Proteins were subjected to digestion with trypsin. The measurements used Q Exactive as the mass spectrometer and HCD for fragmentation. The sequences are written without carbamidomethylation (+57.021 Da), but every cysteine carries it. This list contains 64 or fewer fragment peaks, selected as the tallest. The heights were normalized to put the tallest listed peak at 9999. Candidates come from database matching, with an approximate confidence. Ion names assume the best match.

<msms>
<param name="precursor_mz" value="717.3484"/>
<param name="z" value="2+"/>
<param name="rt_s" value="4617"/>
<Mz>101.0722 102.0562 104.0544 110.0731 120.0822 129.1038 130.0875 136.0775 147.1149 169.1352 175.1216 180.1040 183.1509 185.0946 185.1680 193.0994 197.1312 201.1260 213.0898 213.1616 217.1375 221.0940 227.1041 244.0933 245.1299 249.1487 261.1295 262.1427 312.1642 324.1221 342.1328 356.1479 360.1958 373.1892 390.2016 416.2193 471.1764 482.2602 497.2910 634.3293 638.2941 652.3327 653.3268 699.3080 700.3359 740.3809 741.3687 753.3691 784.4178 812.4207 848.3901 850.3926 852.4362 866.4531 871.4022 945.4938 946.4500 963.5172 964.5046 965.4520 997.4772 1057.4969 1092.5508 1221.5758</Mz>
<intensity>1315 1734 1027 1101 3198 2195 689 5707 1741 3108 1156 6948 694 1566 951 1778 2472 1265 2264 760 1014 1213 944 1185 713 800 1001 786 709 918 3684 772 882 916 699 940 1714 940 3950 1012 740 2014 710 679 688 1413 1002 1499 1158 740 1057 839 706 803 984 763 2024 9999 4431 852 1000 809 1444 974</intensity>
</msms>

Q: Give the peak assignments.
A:
- 175.12: y1
- 652.33: y5
- 753.37: y6
- 866.45: y7
- 963.52: y8
- 482.26: y8(2+)
- 1092.55: y9
- 1221.58: y10
- 213.09: b2
- 342.13: b3
- 471.18: b4
- 945.49: y8-18
- 324.12: b3-18
- 185.09: a2
- 356.15: internal PEE
- 102.06: imm. E
- 120.08: imm. F

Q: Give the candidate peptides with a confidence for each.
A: DPEEPLTGFSWR (near certain, 99%)

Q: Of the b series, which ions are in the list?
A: b2, b3 and b4.

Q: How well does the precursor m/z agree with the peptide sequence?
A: By calculation the m/z is 717.3384, which means an error of +13.9 ppm.

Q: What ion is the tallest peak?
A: What appears at m/z 963.5172 is y8, namely the last 8 residues (PLTGFSWR), charge 1+.

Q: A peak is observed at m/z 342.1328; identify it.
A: The ion b3 accounts for m/z 342.1328: the first 3 residues (DPE), charge 1+.